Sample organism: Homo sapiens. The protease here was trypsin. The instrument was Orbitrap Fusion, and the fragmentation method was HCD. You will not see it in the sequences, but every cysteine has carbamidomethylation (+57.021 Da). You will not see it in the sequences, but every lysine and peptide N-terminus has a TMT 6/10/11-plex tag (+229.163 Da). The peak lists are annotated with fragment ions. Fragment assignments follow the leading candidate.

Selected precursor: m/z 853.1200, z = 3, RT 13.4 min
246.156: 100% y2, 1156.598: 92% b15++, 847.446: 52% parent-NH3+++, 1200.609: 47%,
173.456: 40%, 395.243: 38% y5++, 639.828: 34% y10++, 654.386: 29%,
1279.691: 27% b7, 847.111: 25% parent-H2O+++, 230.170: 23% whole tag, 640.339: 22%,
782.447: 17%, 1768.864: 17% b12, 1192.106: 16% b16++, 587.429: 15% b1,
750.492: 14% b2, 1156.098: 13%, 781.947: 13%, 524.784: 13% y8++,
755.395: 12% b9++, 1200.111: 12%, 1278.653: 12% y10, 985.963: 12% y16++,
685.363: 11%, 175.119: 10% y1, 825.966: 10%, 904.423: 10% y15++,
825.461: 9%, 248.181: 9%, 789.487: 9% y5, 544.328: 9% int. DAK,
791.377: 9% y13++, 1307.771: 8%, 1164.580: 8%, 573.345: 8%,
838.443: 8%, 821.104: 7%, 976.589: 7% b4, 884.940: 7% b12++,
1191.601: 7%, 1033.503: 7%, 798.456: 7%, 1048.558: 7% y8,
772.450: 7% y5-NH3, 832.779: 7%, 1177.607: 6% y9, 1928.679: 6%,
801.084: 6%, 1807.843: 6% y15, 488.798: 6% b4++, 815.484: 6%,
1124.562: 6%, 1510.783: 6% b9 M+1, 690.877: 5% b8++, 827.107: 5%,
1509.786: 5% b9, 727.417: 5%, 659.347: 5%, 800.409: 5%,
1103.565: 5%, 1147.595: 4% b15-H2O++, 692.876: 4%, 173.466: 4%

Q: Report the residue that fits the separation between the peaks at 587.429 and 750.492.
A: Here the gap is 163.063, a match for tyrosine (Y) with its residue mass of 163.063.

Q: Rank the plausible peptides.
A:
  KYPESTDTESGDAKDAR (99%)

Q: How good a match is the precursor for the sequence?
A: Error +4.1 ppm vs. calculated m/z 853.1165.

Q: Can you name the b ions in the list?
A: b1, b2, b4, b7, b8, b9, b12, b15 and b16.

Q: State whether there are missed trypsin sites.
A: 2: after K1 and K14.